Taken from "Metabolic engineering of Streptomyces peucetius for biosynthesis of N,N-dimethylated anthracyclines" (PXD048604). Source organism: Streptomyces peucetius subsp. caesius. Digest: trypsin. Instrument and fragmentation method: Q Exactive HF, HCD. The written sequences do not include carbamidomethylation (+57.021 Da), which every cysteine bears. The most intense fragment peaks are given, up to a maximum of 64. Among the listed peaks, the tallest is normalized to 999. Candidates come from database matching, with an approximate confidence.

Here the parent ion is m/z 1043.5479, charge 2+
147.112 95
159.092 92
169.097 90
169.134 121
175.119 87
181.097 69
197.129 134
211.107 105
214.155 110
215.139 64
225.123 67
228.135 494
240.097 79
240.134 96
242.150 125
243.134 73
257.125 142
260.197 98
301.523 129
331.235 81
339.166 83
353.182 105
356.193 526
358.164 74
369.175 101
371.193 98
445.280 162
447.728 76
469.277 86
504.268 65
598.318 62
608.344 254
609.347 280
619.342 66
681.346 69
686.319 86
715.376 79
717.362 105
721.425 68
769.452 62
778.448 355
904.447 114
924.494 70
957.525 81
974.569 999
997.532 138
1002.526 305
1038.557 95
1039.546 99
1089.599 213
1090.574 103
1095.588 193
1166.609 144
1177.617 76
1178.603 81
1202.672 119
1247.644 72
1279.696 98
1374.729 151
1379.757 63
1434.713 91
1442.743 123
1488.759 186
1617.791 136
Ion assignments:
| m/z | ion |
|---|---|
| 147.112 | y1 |
| 260.197 | y2 |
| 331.235 | y3 |
| 445.280 | y4 |
| 608.344 | y5 |
| 721.425 | y6 |
| 778.448 | y7 |
| 974.569 | y9 |
| 1089.599 | y10 |
| 1202.672 | y11 |
| 1374.729 | y13 |
| 1488.759 | y14 |
| 1617.791 | y15 |
| 228.135 | b2 |
| 356.193 | b3 |
| 469.277 | b4 |
| 598.318 | b5 |
| 957.525 | y9-NH3 |
| 211.107 | b2-NH3 |
| 339.166 | b3-NH3 |
| 169.134 | int. PV-CO |
| 197.129 | int. PV |
| 214.155 | int. QL-CO |
| 215.139 | int. LE-CO |
| 225.123 | int. LE-H2O |
| 242.150 | int. QL |
| 243.134 | int. LE |
| 257.125 | int. QQ |
| 353.182 | int. QLE-H2O |
| 369.175 | int. DPVG |
| 371.193 | int. QLE |
Shortlist:
  VQQLENGDLDPVGLYNALK (confidence 0.99)
Formula: C92H148N24O31; Precursor mass error: +3.4 ppm; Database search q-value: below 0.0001; Protein match: Transketolase (tkt, A0ABY6I696); Neutral mass: 2085.081 Da; Residues whose order the peaks leave open: V1-Q2, G7-D8, P11-V12